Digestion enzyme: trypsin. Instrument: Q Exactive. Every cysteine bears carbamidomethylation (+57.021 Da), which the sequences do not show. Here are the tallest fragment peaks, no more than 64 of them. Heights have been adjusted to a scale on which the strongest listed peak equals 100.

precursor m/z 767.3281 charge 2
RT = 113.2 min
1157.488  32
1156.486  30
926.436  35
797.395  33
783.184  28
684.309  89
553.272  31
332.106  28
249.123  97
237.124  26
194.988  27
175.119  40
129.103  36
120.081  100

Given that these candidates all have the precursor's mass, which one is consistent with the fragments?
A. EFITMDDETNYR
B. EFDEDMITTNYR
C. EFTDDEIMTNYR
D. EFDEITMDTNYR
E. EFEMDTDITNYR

The peptide is EFTDDEIMTNYR (C).

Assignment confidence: 99%
Peak identities:
175.12: y1
553.27: y4
684.31: y5
797.40: y6
926.44: y7
1156.49: y9
249.12: a2
332.11: int TDD
120.08: imm(F)
1157.49: y9 isotope